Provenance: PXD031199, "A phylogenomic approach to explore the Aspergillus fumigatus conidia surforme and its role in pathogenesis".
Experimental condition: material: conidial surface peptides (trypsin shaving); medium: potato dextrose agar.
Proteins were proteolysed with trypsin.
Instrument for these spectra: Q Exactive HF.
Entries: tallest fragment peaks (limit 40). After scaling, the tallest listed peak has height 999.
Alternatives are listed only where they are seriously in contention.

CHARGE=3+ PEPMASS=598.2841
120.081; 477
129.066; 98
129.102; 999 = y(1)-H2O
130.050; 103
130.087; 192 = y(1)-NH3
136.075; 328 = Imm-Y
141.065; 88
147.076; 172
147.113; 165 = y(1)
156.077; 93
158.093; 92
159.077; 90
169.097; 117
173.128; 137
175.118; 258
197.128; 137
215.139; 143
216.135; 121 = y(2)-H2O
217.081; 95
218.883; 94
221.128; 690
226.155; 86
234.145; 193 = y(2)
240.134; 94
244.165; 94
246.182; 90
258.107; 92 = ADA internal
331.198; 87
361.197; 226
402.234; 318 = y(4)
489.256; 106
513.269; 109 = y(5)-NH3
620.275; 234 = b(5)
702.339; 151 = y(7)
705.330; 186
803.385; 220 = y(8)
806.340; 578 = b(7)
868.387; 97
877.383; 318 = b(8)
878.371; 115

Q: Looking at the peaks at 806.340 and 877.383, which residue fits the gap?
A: The gap is 71.043, which matches alanine (A), residue mass 71.037.

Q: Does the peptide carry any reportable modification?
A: Nope.

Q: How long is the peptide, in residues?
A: Residues: 17.

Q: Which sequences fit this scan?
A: RYNADADALTGDQPASK
Match confidence: near certain

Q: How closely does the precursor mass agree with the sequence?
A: The theoretical value, m/z 598.2869, yields a relative error of -4.6 ppm.

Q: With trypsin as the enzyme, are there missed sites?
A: 1, located after R1.